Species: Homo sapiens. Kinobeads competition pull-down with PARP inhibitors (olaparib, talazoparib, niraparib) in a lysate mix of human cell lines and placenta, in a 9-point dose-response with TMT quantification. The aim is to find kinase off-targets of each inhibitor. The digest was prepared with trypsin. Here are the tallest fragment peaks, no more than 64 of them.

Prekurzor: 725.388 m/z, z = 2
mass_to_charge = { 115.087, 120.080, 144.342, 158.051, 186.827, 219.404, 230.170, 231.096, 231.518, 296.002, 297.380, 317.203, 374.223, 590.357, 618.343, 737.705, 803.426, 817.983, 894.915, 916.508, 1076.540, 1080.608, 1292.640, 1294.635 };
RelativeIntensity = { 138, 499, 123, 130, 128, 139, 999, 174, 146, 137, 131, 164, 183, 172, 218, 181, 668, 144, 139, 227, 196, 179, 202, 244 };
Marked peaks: 120.080 is imm(F), 230.170 is intact tag, 231.096 is y2, 317.203 is b1, 374.223 is b2, 618.343 is b4, 803.426 is b6, 916.508 is b7, 1076.540 is y9
Top hit: [TMT6plex]-SGPFGQIFRPD (confidence 0.50); alternatively [TMT6plex]-SGPFGQLFRPD (confidence 0.50)
Leucine and isoleucine cannot be told apart here.
Neutral mass: 1448.761 Da